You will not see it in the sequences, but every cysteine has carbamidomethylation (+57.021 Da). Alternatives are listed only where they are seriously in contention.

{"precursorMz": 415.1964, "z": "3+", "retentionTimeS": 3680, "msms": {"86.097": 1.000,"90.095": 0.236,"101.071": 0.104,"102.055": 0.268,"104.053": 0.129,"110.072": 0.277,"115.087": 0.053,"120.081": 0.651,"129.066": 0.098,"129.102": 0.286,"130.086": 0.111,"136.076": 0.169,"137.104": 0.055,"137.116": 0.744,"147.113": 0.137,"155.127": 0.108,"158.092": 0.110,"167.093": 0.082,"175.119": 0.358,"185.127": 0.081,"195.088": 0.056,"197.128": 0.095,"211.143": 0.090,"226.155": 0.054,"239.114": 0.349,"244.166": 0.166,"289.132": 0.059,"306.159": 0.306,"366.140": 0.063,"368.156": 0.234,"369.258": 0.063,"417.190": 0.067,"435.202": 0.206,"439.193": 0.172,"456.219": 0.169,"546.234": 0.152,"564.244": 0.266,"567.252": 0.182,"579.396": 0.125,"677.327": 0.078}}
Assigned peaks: Imm-L/I (86.10) | y1 (175.12) | b2 (239.11) | y2 (306.16) | Imm-H (110.07) | Imm-E (102.06) | y4 (564.24) | b3 (368.16) | y3 (435.20) | b5 (567.25) | b4 (439.19) | y4-18 (546.23) | Imm-M (104.05) | y1-17 (158.09) | Imm-Q (101.07) | y5 (677.33) | y3-18 (417.19) | y2-17 (289.13)
Assignment: THEAQIQ(deam)EMR
ID confidence: secure
PTMs: deamidation on Q7 | Precursor mass error: +0.9 ppm | Share of listed intensity explained: 54% | Cleavages seen: 8 of 9

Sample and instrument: The biological material was derived from Homo sapiens. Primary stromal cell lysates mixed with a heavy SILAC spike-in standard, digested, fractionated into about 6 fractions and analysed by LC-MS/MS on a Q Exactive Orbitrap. Sample conditions: material: ectopic endometriotic stromal cells; method: SILAC spike-in standard, Q Exactive LC-MS/MS. Proteolytic enzyme: trypsin. MS/MS fragmentation: HCD.